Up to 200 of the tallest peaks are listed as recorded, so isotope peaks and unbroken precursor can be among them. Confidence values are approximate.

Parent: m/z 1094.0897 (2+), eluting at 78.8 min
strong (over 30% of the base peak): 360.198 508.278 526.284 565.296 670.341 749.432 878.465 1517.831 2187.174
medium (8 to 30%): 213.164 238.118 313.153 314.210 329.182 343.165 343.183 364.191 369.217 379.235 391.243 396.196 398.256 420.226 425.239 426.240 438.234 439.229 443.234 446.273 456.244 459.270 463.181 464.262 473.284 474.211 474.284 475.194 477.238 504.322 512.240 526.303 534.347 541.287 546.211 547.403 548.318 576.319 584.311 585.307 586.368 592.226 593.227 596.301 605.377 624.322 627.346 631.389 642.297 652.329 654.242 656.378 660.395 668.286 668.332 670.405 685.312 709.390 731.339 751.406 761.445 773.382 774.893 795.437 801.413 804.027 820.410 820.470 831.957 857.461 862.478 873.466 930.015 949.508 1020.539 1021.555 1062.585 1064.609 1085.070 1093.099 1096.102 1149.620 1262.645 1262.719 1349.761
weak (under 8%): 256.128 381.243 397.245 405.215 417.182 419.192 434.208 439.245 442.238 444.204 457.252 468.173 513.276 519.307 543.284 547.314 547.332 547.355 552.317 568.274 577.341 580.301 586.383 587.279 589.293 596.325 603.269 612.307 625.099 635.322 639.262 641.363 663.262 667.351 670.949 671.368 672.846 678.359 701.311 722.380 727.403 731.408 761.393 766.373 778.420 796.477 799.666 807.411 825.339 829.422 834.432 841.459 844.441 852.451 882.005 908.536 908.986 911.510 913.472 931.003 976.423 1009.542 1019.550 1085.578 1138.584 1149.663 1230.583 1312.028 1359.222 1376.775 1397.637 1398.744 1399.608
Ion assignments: y3 +NAR at 360.20 | y4 +I at 473.28 | y5 +L at 586.37 | y6 +Y at 749.43 | y7 +E at 878.47 | y8 +A at 949.51 | y9 +L at 1062.59 | y10 +S at 1149.62 | y11 +I at 1262.72 | y12 +S at 1349.76 | y14 +PA at 1517.83 | b4 at 425.24 | b5 +T at 526.28 | b7 +GS at 670.34 | y3-NH3 at 343.17 | y17-NH3++ at 873.47 | y18-NH3++ at 930.02 | b5-H2O at 508.28 | b6-H2O at 565.30 | b7-H2O at 652.33 | b9-H2O at 820.41 | b11-H2O at 1020.54 | a4 at 397.25 | prec-H2O++ at 1085.07 | prec at 2187.17 | int. SPA-H2O at 238.12 | int. SPA at 256.13 | int. GSPA at 313.15 | int. VTI at 314.21 | int. PASIS at 456.24 | prec-H2O++ isotope at 1085.58
Candidate: [-17.0265]-QVTITGSPASISLAEYLINAR
Probability: 99%
Elemental formula: C97H159N25O32; Monoisotopic mass: 2186.1583 Da; Mass error: +3.0 ppm; Matched intensity: 38%; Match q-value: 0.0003; Neutral mass: 2186.165 Da

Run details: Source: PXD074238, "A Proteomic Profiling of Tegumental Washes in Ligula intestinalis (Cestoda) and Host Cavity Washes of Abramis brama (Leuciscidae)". Sample details: extract: PBS wash with protease inhibitors. Proteins were subjected to digestion with trypsin. Mass spectrometer: timsTOF Pro.